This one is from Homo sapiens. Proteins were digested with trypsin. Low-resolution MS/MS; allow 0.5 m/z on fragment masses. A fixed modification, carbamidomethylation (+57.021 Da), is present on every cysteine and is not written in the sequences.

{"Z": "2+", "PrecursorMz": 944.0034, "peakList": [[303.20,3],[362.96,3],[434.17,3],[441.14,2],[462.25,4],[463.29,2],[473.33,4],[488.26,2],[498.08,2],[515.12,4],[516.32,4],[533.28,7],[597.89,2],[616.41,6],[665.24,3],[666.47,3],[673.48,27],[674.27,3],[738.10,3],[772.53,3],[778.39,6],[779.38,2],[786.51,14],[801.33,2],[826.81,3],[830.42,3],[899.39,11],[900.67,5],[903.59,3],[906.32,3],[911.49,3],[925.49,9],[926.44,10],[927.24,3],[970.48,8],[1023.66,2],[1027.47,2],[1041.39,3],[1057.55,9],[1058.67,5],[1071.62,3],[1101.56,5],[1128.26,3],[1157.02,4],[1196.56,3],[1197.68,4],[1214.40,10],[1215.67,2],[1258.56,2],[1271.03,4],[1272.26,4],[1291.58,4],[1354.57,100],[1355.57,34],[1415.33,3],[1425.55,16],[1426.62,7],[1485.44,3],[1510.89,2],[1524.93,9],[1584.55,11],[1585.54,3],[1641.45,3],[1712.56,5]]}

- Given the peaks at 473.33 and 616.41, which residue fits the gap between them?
  Measured gap 143.08 versus residue mass 143.06: a match to glutamate (E) with methylation.

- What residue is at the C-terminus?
  Arginine, i.e. R.

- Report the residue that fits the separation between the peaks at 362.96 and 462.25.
  The separation is 99.29, consistent with valine (V) at residue mass 99.07.

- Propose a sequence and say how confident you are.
  M[Oxidation]SQVAPSLSALIGE[Methyl]AVGAR
Assignment confidence: probable
Not ruled out: -

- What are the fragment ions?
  [(303.20, "y3"), (362.96, "b3"), (434.17, "a4"), (462.25, "b4"), (473.33, "y5"), (515.12, "b5-H2O"), (533.28, "b5"), (616.41, "y6"), (673.48, "y7"), (786.51, "y8"), (830.42, "b8"), (899.39, "y9 or b9-H2O"), (970.48, "y10"), (1057.55, "y11"), (1058.67, "y11 13C"), (1101.56, "b11"), (1196.56, "b12-H2O"), (1197.68, "b12-NH3"), (1214.40, "b12"), (1354.57, "y14"), (1355.57, "y14 13C"), (1425.55, "y15"), (1426.62, "y15 13C"), (1524.93, "y16"), (1584.55, "b16"), (1585.54, "b16 13C")]

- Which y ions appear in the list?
  y3, y5, y6, y7, y8, y10, y11, y14, y15 and y16.

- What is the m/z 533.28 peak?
  The ion at m/z 533.28 is b5, corresponding to the first 5 residues (MSQVA), charge 1+.

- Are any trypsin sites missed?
  Count: 0.

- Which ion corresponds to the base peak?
  The identity of the m/z 1354.57 peak is y14: the last 14 residues (PSLSALIGEAVGAR), charge 1+.